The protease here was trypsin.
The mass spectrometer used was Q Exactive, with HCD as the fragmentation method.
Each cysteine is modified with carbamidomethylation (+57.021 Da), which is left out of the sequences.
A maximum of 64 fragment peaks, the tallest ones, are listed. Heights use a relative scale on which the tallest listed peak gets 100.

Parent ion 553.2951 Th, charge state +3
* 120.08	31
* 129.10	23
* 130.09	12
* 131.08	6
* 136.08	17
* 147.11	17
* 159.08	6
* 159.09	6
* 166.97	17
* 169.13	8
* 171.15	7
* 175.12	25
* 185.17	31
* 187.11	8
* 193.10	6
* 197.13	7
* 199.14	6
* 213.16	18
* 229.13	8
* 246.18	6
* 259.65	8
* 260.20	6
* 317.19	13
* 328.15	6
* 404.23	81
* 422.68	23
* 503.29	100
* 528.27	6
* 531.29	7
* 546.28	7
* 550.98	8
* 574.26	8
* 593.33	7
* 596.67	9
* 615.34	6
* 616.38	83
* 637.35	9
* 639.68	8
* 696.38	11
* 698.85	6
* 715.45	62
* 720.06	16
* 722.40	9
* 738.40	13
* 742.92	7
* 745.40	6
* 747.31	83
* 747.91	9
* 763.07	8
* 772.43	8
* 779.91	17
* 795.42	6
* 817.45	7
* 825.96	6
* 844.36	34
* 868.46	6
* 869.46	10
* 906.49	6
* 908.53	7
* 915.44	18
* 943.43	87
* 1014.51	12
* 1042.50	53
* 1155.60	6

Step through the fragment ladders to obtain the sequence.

From precursor m/z 553.2951 and charge 3+, the neutral mass comes to 1656.863 Da.

y fragments, read from the C-terminus, starting with one water and one proton (19.018):
y1 175.12: +156.10 = R
y3 317.19: +142.07 = possibly A + A
y4 404.23: +87.04 = S
y5 503.29: +99.06 = V
y6 616.38: +113.09 = L/I
y7 715.45: +99.07 = V
MH+ minus the last y ion: 942.42 = a stretch that the mass alone does not identify

The b series goes from the N-terminus, and its starting value is a proton (1.007):
b ion 747.31: +746.30 = a stretch that the mass alone does not identify
b ion 844.36: +97.05 = P
b ion 943.43: +99.07 = V
b ion 1042.50: +99.07 = V

Combined: {746.30}PVVLVS{142.07}R. These steps give only the mass of each gap. L is written for L/I.

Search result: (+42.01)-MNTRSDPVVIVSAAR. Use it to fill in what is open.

746.30 = (+42.01)-MNTRSD (calculated 746.302)
142.07 = AA (calculated 142.074)
Peptide mass: 1656.862 Da (calculated).

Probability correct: 0.99
Annotation: 131.08 -> int(SA-CO) | 159.08 -> int(SA) | 169.13 -> int(PV-CO) | 171.15 -> int(VV-CO) | 175.12 -> y1 | 185.17 -> int(VI-CO) | 187.11 -> int(VS) | 197.13 -> int(PV) | 199.14 -> int(VV) | 213.16 -> int(VI) | 229.13 -> y2-NH3 | 317.19 -> y3 | 404.23 -> y4 | 422.68 -> b7(2+) | 503.29 -> y5 | 616.38 -> y6 | 715.45 -> y7 | 742.92 -> y14(2+) | 747.31 -> b6 | 844.36 -> b7 | 915.44 -> a8 | 943.43 -> b8 | 1014.51 -> a9 | 1042.50 -> b9